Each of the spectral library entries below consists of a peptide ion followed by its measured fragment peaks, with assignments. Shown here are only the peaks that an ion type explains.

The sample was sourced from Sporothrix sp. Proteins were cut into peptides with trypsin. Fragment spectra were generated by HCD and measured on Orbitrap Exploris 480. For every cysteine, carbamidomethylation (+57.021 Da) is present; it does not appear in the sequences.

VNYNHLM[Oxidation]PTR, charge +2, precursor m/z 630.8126
136.076	562	imm Y
158.093	196	y1-NH3
175.119	999	y1
186.125	153	a2
197.093	162	b2-NH3
214.119	585	b2
373.221	570	y3
385.703	178	y6^2+
456.259	386	y4-CH4SO
520.259	230	y4
549.282	196	y9-CH4SO^2+
569.342	367	y5-CH4SO
581.284	223	y9^2+
622.309	182	p-NH3^2+
628.296	150	b5
633.345	163	y5
706.404	361	y6-CH4SO
741.363	279	b6
770.408	149	y6
820.451	348	y7-CH4SO
884.447	176	y7
983.511	206	y8-CH4SO
Estimated probability: 0.99